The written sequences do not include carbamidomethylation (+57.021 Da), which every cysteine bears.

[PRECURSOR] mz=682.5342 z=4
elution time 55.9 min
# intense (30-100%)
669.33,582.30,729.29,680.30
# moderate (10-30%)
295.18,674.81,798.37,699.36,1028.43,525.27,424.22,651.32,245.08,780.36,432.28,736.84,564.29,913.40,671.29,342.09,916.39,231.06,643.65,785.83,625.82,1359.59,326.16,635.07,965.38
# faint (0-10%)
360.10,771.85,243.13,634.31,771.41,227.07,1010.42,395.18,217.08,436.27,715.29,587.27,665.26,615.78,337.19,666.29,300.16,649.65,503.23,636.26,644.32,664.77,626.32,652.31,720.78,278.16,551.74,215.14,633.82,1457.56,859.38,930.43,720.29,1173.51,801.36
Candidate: WAHDK[+4.0251]FS[+79.9663]GEEGEIEDDESGTENR[+6.0201]
Certainty: near certain, 99%
Other contenders: -
Calculated mass: 2726.1015 Da; Share of listed intensity explained: 75%; Backbone bonds with an ion: 13 of 22; Protein's organism: Homo sapiens; Precursor neutral mass: 2726.108 Da; Order not shown by the fragments: W1-H3, D4-E10, N22-R23
Identified fragments: 295.18: y2; 424.22: y3; 525.27: y4; 582.30: y5; 669.33: y6; 798.37: y7; 913.40: y8; 1028.43: y9; 395.18: b3; 636.26: b10^2+; 664.77: b11^2+; 1457.56: b12; 729.29: b12^2+; 785.83: b13^2+; 965.38: b16^2+; 278.16: y2-NH3; 564.29: y5-H2O; 651.32: y6-H2O; 326.16: y6-H2O^2+; 780.36: y7-H2O; 1010.42: y9-H2O; 587.27: b10-H3PO4^2+; 615.78: b11-H3PO4^2+; 1359.59: b12-H3PO4; 680.30: b12-H3PO4^2+; 720.29: b12-H2O^2+; 720.78: b12-NH3^2+; 736.84: b13-H3PO4^2+; 801.36: b14-H3PO4^2+; 916.39: b16-H3PO4^2+; 215.14: internal EI-CO; 217.08: internal ES; 227.07: internal ED-H2O; 231.06: internal DD; 243.13: internal EI; 245.08: internal ED; 300.16: internal GEI; 342.09: internal EDD-H2O; 360.10: internal EDD; 665.26: b11^2+ isotope

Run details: Sample: Homo sapiens. Conditions of this sample: strain: Jurkat (CD22BBz CAR clone) co-incubated with NALM6; material: cells; time: 15 min co-incubation; extract: phosphopeptides (TiO2 and Fe-NTA enrichment); fraction: high pH fraction 6. Peptides were generated by digestion with trypsin. Instrument: Q Exactive HF-X, HCD.